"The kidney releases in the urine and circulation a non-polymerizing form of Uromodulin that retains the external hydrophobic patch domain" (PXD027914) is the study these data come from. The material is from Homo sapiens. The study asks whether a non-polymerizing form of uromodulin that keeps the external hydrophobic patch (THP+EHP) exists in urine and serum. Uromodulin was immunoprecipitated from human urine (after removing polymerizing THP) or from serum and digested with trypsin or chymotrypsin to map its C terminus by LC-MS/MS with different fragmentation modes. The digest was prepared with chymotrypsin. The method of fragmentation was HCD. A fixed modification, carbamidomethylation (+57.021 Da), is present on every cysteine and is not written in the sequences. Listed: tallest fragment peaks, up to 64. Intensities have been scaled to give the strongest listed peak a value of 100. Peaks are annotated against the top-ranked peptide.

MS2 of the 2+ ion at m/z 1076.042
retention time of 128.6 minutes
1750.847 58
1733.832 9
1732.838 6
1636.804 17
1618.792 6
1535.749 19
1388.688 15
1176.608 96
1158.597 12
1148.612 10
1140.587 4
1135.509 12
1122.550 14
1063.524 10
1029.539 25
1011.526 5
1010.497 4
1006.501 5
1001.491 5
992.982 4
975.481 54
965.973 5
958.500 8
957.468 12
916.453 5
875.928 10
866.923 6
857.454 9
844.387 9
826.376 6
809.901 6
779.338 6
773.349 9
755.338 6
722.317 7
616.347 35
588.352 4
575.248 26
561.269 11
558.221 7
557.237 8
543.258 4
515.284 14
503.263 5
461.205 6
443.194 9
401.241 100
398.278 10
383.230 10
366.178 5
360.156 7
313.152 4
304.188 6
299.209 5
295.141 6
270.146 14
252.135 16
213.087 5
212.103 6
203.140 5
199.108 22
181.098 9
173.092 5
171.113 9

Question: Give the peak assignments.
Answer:
y2 +AL 203.140
y3 +T 304.188
y4 +P 401.241
y5 +N 515.284
y9 975.481
y10 +F 1122.550
b2 +IG 171.113
b3 +K 299.209
b4 +V 398.278
b5 +W(+31.99) 616.347
b8 +PGS 857.454
b9 +T 958.500
b10 +A 1029.539
b11 +F 1176.608
b13 +PD 1388.688
b14 +F 1535.749
b15 +T 1636.804
b16 +N 1750.847
b16++ 875.928
b19++ +PTA 1010.497
y4-H2O 383.230
y9-H2O 957.468
b10-H2O 1011.526
b11-H2O 1158.597
b15-H2O 1618.792
b15-H2O++ 809.901
b16-H2O 1732.838
b16-NH3 1733.832
b16-H2O++ 866.923
b18-H2O++ 965.973
b19-H2O++ 1001.491
a5 588.352
a11 1148.612
internal TA 173.092
internal PT-H2O 181.098
internal PT 199.108
internal NP 212.103
internal PD 213.087
internal PTA-H2O 252.135
internal PTA 270.146
internal TNP-H2O 295.141
internal TNP 313.152
internal FPD 360.156
internal PDFT 461.205
internal GKVW(+31.99) 503.263
internal PGSTAF 561.269
internal PDFTN 575.248

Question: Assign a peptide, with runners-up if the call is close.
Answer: IGKVW(+31.99)PGSTAFPDFTNPTAL, probability 90%